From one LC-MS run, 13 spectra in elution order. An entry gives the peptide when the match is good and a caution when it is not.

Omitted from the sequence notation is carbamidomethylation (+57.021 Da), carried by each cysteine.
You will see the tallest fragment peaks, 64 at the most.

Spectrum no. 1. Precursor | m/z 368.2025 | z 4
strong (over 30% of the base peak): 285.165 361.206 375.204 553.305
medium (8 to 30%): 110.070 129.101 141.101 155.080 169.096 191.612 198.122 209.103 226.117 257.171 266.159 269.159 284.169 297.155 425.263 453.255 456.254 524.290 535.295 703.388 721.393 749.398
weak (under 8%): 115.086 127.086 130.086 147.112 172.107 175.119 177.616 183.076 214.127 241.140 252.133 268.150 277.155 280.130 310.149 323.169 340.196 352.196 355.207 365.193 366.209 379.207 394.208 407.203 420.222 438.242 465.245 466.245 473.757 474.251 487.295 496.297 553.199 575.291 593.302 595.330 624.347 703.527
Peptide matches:
* RGAPAAAT(-18.01)APAPTAHK | strong
PTMs: dehydration on T8
Peak identities:
y1: 147.11
y2: 284.17
y3: 355.21
y4: 456.25
y5: 553.31
y5++: 277.16
y6: 624.35
y7: 721.39
y7++: 361.21
y7+++: 241.14
y9++: 438.24
y10++: 473.76
b2: 214.13
b3: 285.17
b4++: 191.61
b5: 453.26
b6: 524.29
b7: 595.33
b9: 749.40
b9++: 375.20
y1-H2O: 129.10
y1-NH3: 130.09
y2-H2O: 266.16
y5-H2O: 535.30
y5-H2O++: 268.15
y7-H2O: 703.39
y7-H2O++: 352.20
y10-NH3++: 465.25
b4-NH3: 365.19
a3: 257.17
a6: 496.30
internal-AT(-18.01)-CO: 127.09
internal-AP-CO: 141.10
internal-AT(-18.01): 155.08
internal-AP: 169.10
internal-AH: 209.10
internal-GAP: 226.12
internal-T(-18.01)AP: 252.13
internal-GAPA: 297.16
internal-TAH: 310.15
internal-AT(-18.01)AP: 323.17
internal-PAAAT(-18.01): 394.21
internal-PTAH: 407.20
internal-PAPTAH: 575.29
imm. H: 110.07

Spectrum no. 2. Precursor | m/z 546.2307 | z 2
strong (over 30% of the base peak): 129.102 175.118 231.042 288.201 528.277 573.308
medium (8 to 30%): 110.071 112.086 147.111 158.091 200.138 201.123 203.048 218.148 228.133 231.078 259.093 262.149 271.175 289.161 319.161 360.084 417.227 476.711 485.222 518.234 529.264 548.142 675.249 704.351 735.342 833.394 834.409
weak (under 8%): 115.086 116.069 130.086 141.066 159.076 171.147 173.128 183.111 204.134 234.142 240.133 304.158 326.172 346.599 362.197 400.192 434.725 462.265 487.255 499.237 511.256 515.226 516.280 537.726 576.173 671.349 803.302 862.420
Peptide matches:
* M(+15.99)E(-18.01)EMGVQGGR | strong
PTMs: oxidation on M1 and dehydration on E2
Peak identities:
y1: 175.12
y3: 289.16
y4: 417.23
y5: 516.28
y6: 573.31
y7: 704.35
y8: 833.39
b5: 576.17
b6: 675.25
b7: 803.30
y1-NH3: 158.09
y4-NH3: 400.19
a2: 231.08
precursor-NH3++: 537.73
imm. R-NH3: 112.09

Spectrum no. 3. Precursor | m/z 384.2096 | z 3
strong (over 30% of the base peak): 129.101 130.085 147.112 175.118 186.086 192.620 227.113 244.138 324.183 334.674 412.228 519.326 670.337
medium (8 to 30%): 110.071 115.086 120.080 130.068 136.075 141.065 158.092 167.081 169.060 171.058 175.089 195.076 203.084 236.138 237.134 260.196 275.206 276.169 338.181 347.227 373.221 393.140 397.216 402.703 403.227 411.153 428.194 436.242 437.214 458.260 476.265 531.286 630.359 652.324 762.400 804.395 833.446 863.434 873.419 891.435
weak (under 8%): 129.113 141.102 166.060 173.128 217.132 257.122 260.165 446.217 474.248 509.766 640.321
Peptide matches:
* SRPAPS(-18.01)PESIK | moderate
Peak identities:
y1: 147.11
y2: 260.20
y3: 347.23
y4: 476.27
b2: 244.14
b4: 412.23
b7++: 338.18
b8: 804.40
b8++: 402.70
b9: 891.44
b9++: 446.22
y1-H2O: 129.10
y1-NH3: 130.09
y4-H2O: 458.26
b2-NH3: 227.11
b9-H2O: 873.42
b9-H2O++: 437.21
a9: 863.43
imm. R: 129.11

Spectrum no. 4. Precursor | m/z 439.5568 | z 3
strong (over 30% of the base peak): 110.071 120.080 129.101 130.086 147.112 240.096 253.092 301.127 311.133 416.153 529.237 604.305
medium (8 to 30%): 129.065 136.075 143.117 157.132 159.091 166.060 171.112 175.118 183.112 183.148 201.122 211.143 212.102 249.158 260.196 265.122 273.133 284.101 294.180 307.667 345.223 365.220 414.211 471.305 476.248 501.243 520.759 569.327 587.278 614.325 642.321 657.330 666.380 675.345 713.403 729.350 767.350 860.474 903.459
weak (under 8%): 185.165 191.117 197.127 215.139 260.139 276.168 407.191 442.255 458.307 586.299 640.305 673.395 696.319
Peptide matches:
* LYHDIAQQ(-17.03)AFK | weak
* LYHDIAQ(-17.03)QAFK | very weak
These differ only in where the modification sits.
Peak identities, assuming the first:
y1: 147.11
y2: 294.18
y3: 365.22
y3++: 183.11
y4: 476.25
y5: 604.31
y6: 675.35
y8: 903.46
y9++: 520.76
b3: 414.21
b4: 529.24
b4++: 265.12
b5: 642.32
y1-H2O: 129.10
y1-NH3: 130.09
y2-H2O: 276.17
y5-NH3: 587.28
a2: 249.16
a4: 501.24
a5: 614.33
internal-QQ(-17.03)-CO: 212.10
internal-QQ(-17.03): 240.10
internal-HD: 253.09
internal-YH-CO: 273.13
internal-YH: 301.13
internal-AQQ(-17.03): 311.13
internal-YHD: 416.15
imm. H: 110.07
imm. F: 120.08
imm. Y: 136.08

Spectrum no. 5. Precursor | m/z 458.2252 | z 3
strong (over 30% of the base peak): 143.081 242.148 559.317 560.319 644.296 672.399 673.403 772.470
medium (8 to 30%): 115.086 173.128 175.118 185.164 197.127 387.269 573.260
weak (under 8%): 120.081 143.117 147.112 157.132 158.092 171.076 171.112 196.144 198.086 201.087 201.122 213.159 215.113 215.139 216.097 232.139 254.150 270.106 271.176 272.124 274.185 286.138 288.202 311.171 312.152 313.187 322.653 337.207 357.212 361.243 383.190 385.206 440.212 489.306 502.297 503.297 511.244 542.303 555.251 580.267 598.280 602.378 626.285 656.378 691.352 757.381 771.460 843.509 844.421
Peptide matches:
* QSLEASLAET(-18.01)EGR | weak
* QSLEASLAE(-18.01)TEGR | very weak
* QSLEASLAETE(-18.01)GR | very weak
These differ only in where the modification sits.
Peak identities, assuming the first:
y1: 175.12
y2: 232.14
y5: 573.26
y6: 644.30
y6++: 322.65
y7: 757.38
y8: 844.42
b2: 216.10
y1-NH3: 158.09
y2-NH3: 215.11
y5-H2O: 555.25
y6-H2O: 626.29
b2-H2O: 198.09
b3-H2O: 311.17
b3-NH3: 312.15
b4-H2O: 440.21
b5-H2O: 511.24
b6-H2O: 598.28

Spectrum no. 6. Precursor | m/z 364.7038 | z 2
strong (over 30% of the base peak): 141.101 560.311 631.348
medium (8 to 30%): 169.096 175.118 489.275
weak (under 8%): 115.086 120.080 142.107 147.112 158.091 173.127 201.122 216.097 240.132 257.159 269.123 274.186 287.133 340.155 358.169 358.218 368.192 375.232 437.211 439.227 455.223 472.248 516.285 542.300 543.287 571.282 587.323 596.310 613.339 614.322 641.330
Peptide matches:
* PAANTVR | very strong
PTMs: none; Termini: one end was not made by the enzyme
Peak identities:
y1: 175.12
y2: 274.19
y3: 375.23
y4: 489.28
y5: 560.31
y6: 631.35
b2: 169.10
b3: 240.13
b5: 455.22
y1-NH3: 158.09
y2-NH3: 257.16
y4-NH3: 472.25
y5-H2O: 542.30
y5-NH3: 543.29
y6-H2O: 613.34
y6-NH3: 614.32
b5-H2O: 437.21
a2: 141.10
internal-TV-CO: 173.13
internal-TV: 201.12
internal-NT: 216.10
internal-ANT-H2O: 269.12
internal-ANT: 287.13
internal-AANT: 358.17
a2 isotope: 142.11

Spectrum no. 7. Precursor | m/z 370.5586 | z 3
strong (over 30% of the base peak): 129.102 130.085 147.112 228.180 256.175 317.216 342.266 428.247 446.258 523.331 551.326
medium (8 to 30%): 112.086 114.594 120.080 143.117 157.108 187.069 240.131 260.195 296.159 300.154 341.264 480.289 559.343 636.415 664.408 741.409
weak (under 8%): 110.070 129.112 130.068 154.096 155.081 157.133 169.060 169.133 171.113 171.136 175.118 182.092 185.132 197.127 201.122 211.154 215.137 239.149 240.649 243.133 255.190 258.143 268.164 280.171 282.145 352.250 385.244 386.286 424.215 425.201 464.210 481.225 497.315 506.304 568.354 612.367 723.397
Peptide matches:
* RVLQ(-17.03)ALEGLK | moderate
Peak identities:
y1: 147.11
y2: 260.20
y3: 317.22
y4: 446.26
y5: 559.34
y5++: 280.17
y7: 741.41
b2: 256.18
b3++: 185.13
b4: 480.29
b4++: 240.65
b5: 551.33
b6: 664.41
y1-H2O: 129.10
y1-NH3: 130.09
y4-H2O: 428.25
y6-H2O: 612.37
y7-H2O: 723.40
b2-NH3: 239.15
b2-NH3++: 120.08
a1: 129.11
a2: 228.18
a3: 341.26
a5: 523.33
a6: 636.42
internal-GL-CO: 143.12
internal-EG-H2O: 169.06
internal-GL: 171.11
internal-EG: 187.07
internal-LE-CO: 215.14
internal-LE: 243.13
internal-LEG-H2O: 282.15
internal-LQ(-17.03)A: 296.16
internal-LEG: 300.15
internal-Q(-17.03)ALE: 425.20
imm. R-NH3: 112.09

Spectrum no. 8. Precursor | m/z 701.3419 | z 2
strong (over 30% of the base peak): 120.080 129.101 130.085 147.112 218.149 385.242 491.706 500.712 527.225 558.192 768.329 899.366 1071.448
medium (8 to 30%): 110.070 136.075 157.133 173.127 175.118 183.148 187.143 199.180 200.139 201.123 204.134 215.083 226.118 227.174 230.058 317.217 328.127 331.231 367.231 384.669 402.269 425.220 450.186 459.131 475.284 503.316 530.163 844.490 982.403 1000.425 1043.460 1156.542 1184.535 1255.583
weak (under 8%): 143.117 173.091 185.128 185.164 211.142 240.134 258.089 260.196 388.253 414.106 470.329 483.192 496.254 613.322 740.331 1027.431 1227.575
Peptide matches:
* M(+15.99)QD(-18.01)NAPLMTALAK | moderate
Peak identities:
y1: 147.11
y2: 218.15
y3: 331.23
y4: 402.27
y5: 503.32
y8: 844.49
b5: 558.19
b7: 768.33
b8: 899.37
b9: 1000.43
b10: 1071.45
b11: 1184.54
b12: 1255.58
y1-H2O: 129.10
y1-NH3: 130.09
y2-H2O: 200.14
y2-NH3: 201.12
y4-NH3: 385.24
b2-H2O: 258.09
b9-H2O: 982.40
a7: 740.33
a10: 1043.46
a11: 1156.54
a12: 1227.58
internal-AL-CO: 157.13
internal-TA: 173.09
internal-PL-CO: 183.15
internal-AL: 185.13
internal-PL: 211.14

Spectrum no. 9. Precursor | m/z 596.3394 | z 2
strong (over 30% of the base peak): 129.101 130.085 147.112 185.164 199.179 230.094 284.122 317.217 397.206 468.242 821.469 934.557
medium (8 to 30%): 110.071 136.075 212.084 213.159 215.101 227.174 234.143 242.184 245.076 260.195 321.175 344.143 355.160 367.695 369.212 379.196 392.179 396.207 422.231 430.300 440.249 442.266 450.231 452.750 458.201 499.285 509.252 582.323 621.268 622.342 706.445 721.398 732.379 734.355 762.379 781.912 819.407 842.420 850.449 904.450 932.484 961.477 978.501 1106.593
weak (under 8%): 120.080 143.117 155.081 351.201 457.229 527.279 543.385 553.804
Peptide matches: unknown

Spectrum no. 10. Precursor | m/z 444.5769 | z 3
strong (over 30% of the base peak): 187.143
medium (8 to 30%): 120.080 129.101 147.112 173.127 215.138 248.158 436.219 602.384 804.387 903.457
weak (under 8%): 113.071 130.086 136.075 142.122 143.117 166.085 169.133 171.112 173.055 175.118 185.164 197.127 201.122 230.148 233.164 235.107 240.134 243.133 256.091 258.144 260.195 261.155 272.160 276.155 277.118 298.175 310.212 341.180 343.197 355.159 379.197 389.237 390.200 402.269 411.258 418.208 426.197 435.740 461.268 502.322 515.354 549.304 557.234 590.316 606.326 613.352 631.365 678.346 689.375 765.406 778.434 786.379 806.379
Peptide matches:
* TLTIVDT(-18.01)GIGMTK | very weak
* TLTLVDT(-18.01)GIGMTK | very weak
* TLTIVD(-18.01)TGIGMTK | very weak
Peak identities, assuming the first:
y1: 147.11
y2: 248.16
y3: 379.20
y4: 436.22
y5: 549.30
y6: 606.33
y8: 804.39
y9: 903.46
b2: 215.14
y1-H2O: 129.10
y1-NH3: 130.09
y2-H2O: 230.15
y4-H2O: 418.21
y8-H2O: 786.38
b2-H2O: 197.13
b3-H2O: 298.18
b4-H2O: 411.26
b8-H2O: 765.41
a2: 187.14
internal-GI-CO: 143.12
internal-GI: 171.11
internal-DT(-18.01)G: 256.09
internal-VDT(-18.01)G: 355.16

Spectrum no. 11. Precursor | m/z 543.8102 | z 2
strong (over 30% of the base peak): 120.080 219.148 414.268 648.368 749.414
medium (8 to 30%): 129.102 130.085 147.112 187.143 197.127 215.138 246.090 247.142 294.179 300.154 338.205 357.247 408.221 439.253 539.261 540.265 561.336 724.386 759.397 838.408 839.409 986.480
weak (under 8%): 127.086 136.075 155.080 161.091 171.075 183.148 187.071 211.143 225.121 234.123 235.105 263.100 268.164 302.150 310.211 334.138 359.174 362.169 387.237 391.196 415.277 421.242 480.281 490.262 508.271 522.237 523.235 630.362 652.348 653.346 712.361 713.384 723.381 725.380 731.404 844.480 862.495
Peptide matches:
* (-18.01)-ELLTSFGPLK | moderate
Peak identities:
y1: 147.11
y3: 357.25
y4: 414.27
y5: 561.34
y6: 648.37
y7: 749.41
y8: 862.50
b2: 225.12
b3: 338.21
b4: 439.25
y1-H2O: 129.10
y1-NH3: 130.09
y6-H2O: 630.36
y7-H2O: 731.40
y8-H2O: 844.48
b4-H2O: 421.24
b5-H2O: 508.27
b7-H2O: 712.36
a2: 197.13
a3: 310.21
internal-GP-CO: 127.09
internal-GP: 155.08
internal-PL-CO: 183.15
internal-LT-CO: 187.14
internal-PL: 211.14
internal-LT: 215.14
internal-SF: 235.11
internal-GPL: 268.16
internal-FGP: 302.15
imm. F: 120.08

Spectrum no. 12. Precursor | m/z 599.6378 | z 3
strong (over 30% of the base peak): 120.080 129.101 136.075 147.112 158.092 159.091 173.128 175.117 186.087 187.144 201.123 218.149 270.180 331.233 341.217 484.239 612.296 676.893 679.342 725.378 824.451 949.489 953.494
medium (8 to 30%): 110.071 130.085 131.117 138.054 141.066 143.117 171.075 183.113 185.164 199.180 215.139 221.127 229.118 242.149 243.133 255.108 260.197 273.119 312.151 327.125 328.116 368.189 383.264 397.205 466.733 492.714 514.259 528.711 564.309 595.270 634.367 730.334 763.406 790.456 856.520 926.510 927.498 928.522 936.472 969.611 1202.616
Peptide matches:
* NASLQDTLEVLQSSYK as its M+1 isotope | very strong
PTMs: none
Peak identities:
y1: 147.11
y3: 397.21
y4: 484.24
y5: 612.30
y6: 725.38
y7: 824.45
y8: 953.49
b2: 186.09
b3: 273.12
b5: 514.26
b7: 730.33
y1-H2O: 129.10
y1-NH3: 130.09
y5-NH3: 595.27
y8-NH3: 936.47
b3-H2O: 255.11
b4-H2O: 368.19
a2: 158.09
internal-VLQ: 341.22
imm. Y: 136.08

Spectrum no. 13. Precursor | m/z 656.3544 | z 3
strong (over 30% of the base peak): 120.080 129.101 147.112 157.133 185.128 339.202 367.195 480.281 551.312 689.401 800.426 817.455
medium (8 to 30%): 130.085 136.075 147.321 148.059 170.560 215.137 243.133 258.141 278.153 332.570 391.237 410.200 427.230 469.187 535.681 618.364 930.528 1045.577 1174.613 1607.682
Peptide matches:
* (-18.01)-EAALLALEEDIQANLIMK | moderate
Peak identities:
y1: 147.11
y2: 278.15
y3: 391.24
y5: 618.36
y6: 689.40
y7: 817.46
y8: 930.53
y9: 1045.58
y10: 1174.61
b4: 367.20
b5: 480.28
b6: 551.31
y1-H2O: 129.10
y1-NH3: 130.09
y7-NH3: 800.43
a4: 339.20
internal-AL-CO: 157.13
internal-AL: 185.13
internal-LE-CO: 215.14
internal-LE: 243.13
internal-IQAN: 427.23

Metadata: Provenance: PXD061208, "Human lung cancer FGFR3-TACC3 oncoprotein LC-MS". Taxonomy: Homo sapiens. Experimental condition: strain: A549; material: cell lysate immunoprecipitate; extract: anti-FLAG immunoprecipitation. Protein cleavage by trypsin. The instrument in this experiment was Orbitrap Exploris 480; ions were fragmented by HCD.